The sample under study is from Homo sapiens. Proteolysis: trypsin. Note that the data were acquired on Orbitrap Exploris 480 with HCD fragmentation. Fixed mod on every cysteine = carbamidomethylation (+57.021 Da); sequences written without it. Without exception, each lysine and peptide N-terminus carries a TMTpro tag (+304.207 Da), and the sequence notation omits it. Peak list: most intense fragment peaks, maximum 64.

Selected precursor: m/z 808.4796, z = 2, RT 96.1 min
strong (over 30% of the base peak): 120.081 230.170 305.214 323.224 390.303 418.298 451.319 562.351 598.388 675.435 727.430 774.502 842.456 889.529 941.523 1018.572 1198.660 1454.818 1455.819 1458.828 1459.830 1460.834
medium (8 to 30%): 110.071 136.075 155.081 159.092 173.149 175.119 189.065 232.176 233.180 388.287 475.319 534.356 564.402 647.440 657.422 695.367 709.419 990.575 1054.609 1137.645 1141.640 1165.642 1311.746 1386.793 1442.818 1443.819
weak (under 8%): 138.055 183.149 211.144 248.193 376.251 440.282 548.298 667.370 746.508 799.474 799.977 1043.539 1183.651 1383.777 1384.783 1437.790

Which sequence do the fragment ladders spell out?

In neutral form, the 2+ precursor at m/z 808.4796 has a mass of 1614.945 Da.

For the y series, read from the C-terminus and start from water plus a proton (19.018):
y1 451.319: +432.301 = K(+304.21)
y2 598.388: +147.069 = F
y3 727.430: +129.042 = E
y4 842.456: +115.026 = D
y5 941.523: +99.067 = V
y6 1054.609: +113.086 = L/I
y7 1141.640: +87.031 = S
y8 1198.660: +57.020 = G
Step from the last y ion to MH+: 417.29 = L/I with the terminal +304.21

b series from the N-terminal end, starting value H+ (1.007):
b1 418.298: +417.291 = L/I with the terminal +304.21
b2 475.319: +57.021 = G
b3 562.351: +87.032 = S
b4 675.435: +113.084 = L/I
b5 774.502: +99.067 = V
b6 889.529: +115.027 = D
b7 1018.572: +129.043 = E
b8 1165.642: +147.070 = F
Going from the last b ion to the whole peptide (MH+ minus water): 432.30 = K(+304.21)

Matched peptide: LGSLVDEFK. Calculated mass: 1614.948 Da. Caveat: nothing in these steps tells L from I.

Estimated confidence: confident, 99%
Identified fragments: 451.319 y1; 598.388 y2; 727.430 y3; 842.456 y4; 941.523 y5; 1054.609 y6; 1141.640 y7; 1198.660 y8; 418.298 b1; 475.319 b2; 562.351 b3; 675.435 b4; 774.502 b5; 889.529 b6; 1018.572 b7; 1165.642 b8; 709.419 y3-H2O; 657.422 b4-H2O; 390.303 a1; 534.356 a3; 647.440 a4; 746.508 a5; 990.575 a7; 1137.645 a8; 799.474 prec-H2O^2+; 120.081 immonium F; 305.214 cleaved tag; 799.977 prec-H2O^2+ isotope